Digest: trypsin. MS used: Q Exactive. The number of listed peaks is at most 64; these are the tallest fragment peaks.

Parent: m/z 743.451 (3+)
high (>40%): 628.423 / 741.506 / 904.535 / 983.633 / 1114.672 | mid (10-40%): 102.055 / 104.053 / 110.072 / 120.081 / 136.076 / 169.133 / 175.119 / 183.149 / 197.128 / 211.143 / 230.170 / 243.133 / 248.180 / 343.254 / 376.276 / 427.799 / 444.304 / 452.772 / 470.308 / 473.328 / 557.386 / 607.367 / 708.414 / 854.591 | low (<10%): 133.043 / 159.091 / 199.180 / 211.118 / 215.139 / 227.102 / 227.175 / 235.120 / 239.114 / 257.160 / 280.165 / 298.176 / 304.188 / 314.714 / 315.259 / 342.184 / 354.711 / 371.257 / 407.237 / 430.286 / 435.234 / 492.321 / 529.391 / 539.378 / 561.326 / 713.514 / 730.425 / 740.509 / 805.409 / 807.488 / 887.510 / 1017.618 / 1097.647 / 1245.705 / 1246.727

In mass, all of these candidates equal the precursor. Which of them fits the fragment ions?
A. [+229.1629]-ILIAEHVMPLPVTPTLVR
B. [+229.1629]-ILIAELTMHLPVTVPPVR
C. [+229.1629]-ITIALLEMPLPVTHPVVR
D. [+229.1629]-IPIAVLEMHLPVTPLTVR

Option C: [+229.1629]-ITIALLEMPLPVTHPVVR.

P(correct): 0.99
Labelled peaks:
ion	m/z
immonium E	102.055
immonium M	104.053
immonium H	110.072
internal PV-CO	169.133
y1	175.119
internal PL-CO	183.149
internal PV	197.128
internal LL-CO	199.180
internal TH-CO	211.118
internal PL	211.143
internal TI	215.139
internal LL	227.175
intact tag	230.170
internal HP	235.120
internal TH	239.114
internal LE	243.133
y2-NH3	257.160
internal PVT-H2O	280.165
internal PVT	298.176
y5^2	304.188
a1	315.259
internal MPL	342.184
b1	343.254
y6^2	354.711
internal PVTH	435.234
b2	444.304
y8^2	452.772
y4	470.308
a3	529.391
b3-H2O	539.378
b3	557.386
y5	607.367
b4	628.423
y6	708.414
a5	713.514
b5	741.506
y7	807.488
b6	854.591
y8-NH3	887.510
y8	904.535
b7	983.633
y9	1017.618
y10-NH3	1097.647
b8	1114.672
y11	1245.705